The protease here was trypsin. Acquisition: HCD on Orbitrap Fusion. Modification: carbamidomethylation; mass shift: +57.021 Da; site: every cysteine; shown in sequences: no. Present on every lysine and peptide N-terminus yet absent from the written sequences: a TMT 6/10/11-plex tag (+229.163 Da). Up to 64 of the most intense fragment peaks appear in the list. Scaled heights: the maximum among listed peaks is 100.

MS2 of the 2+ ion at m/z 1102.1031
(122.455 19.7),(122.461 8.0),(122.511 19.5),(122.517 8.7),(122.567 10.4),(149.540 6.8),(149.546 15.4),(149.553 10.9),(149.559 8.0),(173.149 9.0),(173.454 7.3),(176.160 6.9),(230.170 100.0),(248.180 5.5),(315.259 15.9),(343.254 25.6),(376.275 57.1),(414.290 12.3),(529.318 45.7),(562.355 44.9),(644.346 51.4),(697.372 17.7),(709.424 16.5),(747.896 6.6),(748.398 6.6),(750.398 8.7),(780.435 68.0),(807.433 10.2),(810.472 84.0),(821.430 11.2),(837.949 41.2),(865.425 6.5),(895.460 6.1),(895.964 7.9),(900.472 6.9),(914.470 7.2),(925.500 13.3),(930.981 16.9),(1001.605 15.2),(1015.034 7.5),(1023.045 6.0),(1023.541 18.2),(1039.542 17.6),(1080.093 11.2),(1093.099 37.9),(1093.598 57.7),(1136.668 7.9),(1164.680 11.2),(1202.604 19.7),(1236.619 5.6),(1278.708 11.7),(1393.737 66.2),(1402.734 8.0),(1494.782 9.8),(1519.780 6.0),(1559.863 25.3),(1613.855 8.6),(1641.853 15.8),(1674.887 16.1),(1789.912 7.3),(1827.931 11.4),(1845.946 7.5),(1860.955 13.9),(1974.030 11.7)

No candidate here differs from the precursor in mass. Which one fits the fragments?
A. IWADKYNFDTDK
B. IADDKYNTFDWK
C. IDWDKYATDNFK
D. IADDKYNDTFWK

Candidate D, IADDKYNDTFWK. Counting the matched b and y ions gives 8 for A, 24 for B, 8 for C and 29 for D.

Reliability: confident
Fragment matches: 230.170 (intact tag), 315.259 (a1), 343.254 (b1), 376.275 (y1), 414.290 (b2), 529.318 (b3), 562.355 (y2), 644.346 (b4), 697.372 (b8^2), 709.424 (y3), 747.896 (b9^2), 748.398 (b9^2 isotope), 750.398 (int. DKYN), 780.435 (y8^2), 810.472 (y4), 821.430 (b10^2), 837.949 (y9^2), 895.460 (y10^2), 895.964 (y10^2 isotope), 914.470 (b11^2), 925.500 (y5), 930.981 (y11^2), 1001.605 (b5), 1039.542 (y6), 1093.099 (p-18^2), 1093.598 (p-17^2), 1202.604 (y7), 1278.708 (b7), 1393.737 (b8), 1494.782 (b9), 1559.863 (y8), 1613.855 (a10), 1641.853 (b10), 1674.887 (y9), 1789.912 (y10), 1827.931 (b11), 1860.955 (y11)